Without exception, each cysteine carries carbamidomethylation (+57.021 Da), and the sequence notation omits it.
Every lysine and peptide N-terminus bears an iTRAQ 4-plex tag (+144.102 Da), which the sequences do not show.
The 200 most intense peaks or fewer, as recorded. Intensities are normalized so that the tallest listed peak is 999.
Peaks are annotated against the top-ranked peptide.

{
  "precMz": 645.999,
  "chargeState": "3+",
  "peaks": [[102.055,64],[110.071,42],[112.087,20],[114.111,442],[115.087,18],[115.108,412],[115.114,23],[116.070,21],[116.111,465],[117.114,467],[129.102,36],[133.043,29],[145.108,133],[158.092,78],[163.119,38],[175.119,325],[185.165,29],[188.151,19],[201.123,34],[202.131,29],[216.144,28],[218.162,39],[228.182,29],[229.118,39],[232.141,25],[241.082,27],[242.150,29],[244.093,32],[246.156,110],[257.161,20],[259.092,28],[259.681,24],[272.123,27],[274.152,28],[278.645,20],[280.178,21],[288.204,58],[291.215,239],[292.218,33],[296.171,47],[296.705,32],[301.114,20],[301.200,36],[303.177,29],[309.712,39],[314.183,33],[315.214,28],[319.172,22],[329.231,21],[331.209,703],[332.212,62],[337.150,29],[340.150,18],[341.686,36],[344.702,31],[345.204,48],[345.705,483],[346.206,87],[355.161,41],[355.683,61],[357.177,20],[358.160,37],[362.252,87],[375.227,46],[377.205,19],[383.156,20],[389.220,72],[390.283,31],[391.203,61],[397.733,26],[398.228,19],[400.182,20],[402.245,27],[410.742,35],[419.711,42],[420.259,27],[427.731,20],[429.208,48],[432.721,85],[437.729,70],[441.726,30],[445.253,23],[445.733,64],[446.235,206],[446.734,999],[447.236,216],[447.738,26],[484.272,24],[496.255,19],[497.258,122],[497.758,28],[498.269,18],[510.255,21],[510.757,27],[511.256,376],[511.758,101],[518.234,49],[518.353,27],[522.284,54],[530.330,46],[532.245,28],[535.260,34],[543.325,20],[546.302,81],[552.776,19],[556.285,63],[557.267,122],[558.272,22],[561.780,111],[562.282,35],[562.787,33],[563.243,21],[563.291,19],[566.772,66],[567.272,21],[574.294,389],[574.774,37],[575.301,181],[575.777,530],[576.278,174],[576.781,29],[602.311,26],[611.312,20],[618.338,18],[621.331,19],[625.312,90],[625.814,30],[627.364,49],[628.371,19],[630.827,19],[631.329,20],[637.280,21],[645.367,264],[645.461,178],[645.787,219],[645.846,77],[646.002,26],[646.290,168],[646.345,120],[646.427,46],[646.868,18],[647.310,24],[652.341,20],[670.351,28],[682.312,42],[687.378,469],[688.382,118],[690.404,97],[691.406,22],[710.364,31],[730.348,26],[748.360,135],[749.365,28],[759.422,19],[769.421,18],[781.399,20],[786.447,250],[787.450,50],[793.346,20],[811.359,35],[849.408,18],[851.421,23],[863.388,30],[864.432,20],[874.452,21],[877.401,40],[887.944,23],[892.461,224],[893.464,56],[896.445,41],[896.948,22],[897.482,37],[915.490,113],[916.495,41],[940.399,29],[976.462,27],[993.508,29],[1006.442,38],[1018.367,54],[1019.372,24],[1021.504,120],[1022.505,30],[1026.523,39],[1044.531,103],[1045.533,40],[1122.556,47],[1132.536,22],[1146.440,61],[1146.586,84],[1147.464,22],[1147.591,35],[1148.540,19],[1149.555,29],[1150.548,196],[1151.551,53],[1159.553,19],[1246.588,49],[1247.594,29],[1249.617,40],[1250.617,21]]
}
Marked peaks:
m/z 102.055: E immonium
m/z 112.087: R-17 immonium
m/z 114.111: tag reporter
m/z 115.108: tag reporter
m/z 115.114: tag reporter
m/z 116.111: tag reporter
m/z 117.114: tag reporter
m/z 145.108: tag ion
m/z 158.092: y1-17
m/z 175.119: y1
m/z 201.123: internal EV-28
m/z 218.162: a1
m/z 229.118: internal EV
m/z 241.082: internal EE-18
m/z 242.150: internal IQ
m/z 244.093: internal QD
m/z 246.156: b1
m/z 257.161: y2-17
m/z 259.092: internal EE
m/z 259.681: b2^2+
m/z 272.123: internal DGV
m/z 278.645: y5-18^2+
m/z 301.114: internal QDG
m/z 314.183: y3-17
m/z 331.209: y3
m/z 332.212: y3 M+1
m/z 340.150: internal EEV-18
m/z 345.705: b4^2+
m/z 346.206: b4^2+ M+1
m/z 357.177: internal IQD
m/z 358.160: internal EEV
m/z 389.220: b5^2+
m/z 400.182: internal QDGV
m/z 429.208: y4-17
m/z 437.729: b6-18^2+
m/z 445.253: internal KGD
m/z 446.235: y4
m/z 446.734: b6^2+
m/z 447.236: b6^2+ M+1
m/z 447.738: b6^2+ M+2
m/z 511.256: b7^2+
m/z 511.758: b7^2+ M+1
m/z 518.353: b2
m/z 556.285: y5-18
m/z 557.267: y5-17
m/z 558.272: y5-17 M+1
m/z 566.772: b8-18^2+
m/z 567.272: b8-18^2+ M+1
m/z 574.294: y5
m/z 575.301: y5 M+1
m/z 575.777: b8^2+
m/z 576.278: b8^2+ M+1
m/z 576.781: b8^2+ M+2
m/z 625.312: b9^2+
m/z 625.814: b9^2+ M+1
m/z 646.002: p^3+
m/z 670.351: y6-17
m/z 687.378: y6
m/z 688.382: y6 M+1
m/z 690.404: b4
m/z 691.406: b4 M+1
m/z 759.422: b5-18
m/z 769.421: y7-17
m/z 786.447: y7
m/z 787.450: y7 M+1
m/z 874.452: b6-18
m/z 892.461: b6
m/z 893.464: b6 M+1
m/z 897.482: y8-18
m/z 915.490: y8
m/z 916.495: y8 M+1
m/z 993.508: a7
m/z 1021.504: b7
m/z 1022.505: b7 M+1
m/z 1026.523: y9-18
m/z 1044.531: y9
m/z 1045.533: y9 M+1
m/z 1122.556: a8
m/z 1132.536: b8-18
m/z 1150.548: b8
m/z 1151.551: b8 M+1
m/z 1159.553: y10
m/z 1246.588: y11
m/z 1247.594: y11 M+1
m/z 1249.617: b9
m/z 1250.617: b9 M+1
Interpretation: TKGDSDEEVIQDGVR (confident)
Modified residues: only the fixed ones
Elemental formula: C74[13C]6H134N22[15N]2O31
Calculated monoisotopic mass: 1934.9789 Da
Cleavages seen: 12 of 14
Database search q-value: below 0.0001
Residues whose order the peaks leave open: G3-D4, G13-V14

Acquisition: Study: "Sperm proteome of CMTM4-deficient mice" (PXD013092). Sample from Mus musculus. Conditions of this sample: material: sperm; itraq mix: Cmtm4 knockout and wild type. The protein sample was treated with trypsin for digestion. Acquisition instrument: Q Exactive.